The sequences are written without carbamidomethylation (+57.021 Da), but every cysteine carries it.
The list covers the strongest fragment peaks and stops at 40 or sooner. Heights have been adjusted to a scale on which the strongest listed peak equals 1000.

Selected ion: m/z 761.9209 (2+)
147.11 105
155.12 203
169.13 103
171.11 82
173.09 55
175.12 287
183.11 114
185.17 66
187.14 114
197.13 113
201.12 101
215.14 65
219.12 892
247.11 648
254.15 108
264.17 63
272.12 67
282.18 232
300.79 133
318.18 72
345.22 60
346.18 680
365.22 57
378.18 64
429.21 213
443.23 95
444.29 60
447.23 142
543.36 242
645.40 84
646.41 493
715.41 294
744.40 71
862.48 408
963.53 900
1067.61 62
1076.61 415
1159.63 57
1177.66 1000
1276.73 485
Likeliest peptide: M[+15.9949]VVTLTFGDVVAVR
Certainty: almost certain, 99%
Also possible: none close
Explained intensity: 81%; Bond coverage: 10 of 13; Species: Rattus norvegicus; Precursor neutral mass: 1521.827 Da; Order not shown by the fragments: M1-V2, G8-D9, A12-V13
Fragment matches:
* 171.11 = VA internal
* 175.12 = y1+
* 183.11 = b2-CH4SO+
* 187.14 = TL-CO internal
* 197.13 = TL-H2O internal
* 201.12 = VT internal
* 215.14 = TL internal
* 219.12 = a2+
* 247.11 = b2+
* 272.12 = GDV internal
* 282.18 = b3-CH4SO+
* 318.18 = a3+
* 345.22 = y3+
* 346.18 = b3+
* 429.21 = b4-H2O+
* 444.29 = y4+
* 447.23 = b4+
* 543.36 = y5+
* 715.41 = y7+
* 862.48 = y8+
* 963.53 = y9+
* 1076.61 = y10+
* 1159.63 = y11-H2O+
* 1177.66 = y11+
* 1276.73 = y12+

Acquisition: organism=Rattus norvegicus. Digestion: trypsin. Fragment spectra were generated by HCD and measured on Q Exactive.